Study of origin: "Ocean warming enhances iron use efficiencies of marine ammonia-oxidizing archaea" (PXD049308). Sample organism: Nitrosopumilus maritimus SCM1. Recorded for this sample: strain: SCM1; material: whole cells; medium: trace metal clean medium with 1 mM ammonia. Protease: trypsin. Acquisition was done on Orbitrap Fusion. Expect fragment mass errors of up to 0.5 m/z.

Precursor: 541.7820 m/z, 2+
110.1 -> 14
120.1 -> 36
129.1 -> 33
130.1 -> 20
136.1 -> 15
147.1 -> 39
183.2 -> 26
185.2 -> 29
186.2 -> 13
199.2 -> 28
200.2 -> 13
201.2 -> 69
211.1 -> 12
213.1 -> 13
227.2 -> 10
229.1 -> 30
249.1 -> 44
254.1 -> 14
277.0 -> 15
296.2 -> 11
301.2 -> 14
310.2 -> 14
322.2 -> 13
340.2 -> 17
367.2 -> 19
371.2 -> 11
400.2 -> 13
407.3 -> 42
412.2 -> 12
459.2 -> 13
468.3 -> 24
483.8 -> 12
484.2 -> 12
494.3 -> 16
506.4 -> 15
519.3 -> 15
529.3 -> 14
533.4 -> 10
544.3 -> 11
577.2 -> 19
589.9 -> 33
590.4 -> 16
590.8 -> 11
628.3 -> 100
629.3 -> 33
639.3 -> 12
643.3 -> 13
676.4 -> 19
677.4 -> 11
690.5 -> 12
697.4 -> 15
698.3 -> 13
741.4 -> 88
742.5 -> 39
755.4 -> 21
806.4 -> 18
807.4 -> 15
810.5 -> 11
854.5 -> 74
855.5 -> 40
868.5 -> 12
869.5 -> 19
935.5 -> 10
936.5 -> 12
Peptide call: EVIIC(cam)TGYK - 99%
Formula: C48H79N11O15S; Error: +1.5 ppm; Explained intensity: 47%; Protein match: Nucleotidyl transferase (Nmar_0843, A9A5M8); Residues: 48-56; Observed mass: 1081.549 Da
Ions assigned: y1 = 147.1 | y2 = 310.2 | y3 = 367.2 | y4 = 468.3 | y5 = 628.3 | y6 = 741.4 | y6^2 = 371.2 | y7 = 854.5 | b2 = 229.1 | b8 = 936.5 | y1-H2O = 129.1 | y8-H2O = 935.5 | b2-H2O = 211.1 | b7-H2O = 755.4 | a2 = 201.2 | Imm-Y = 136.1 | y5 iso1 = 629.3 | y6 iso1 = 742.5 | y7 iso1 = 855.5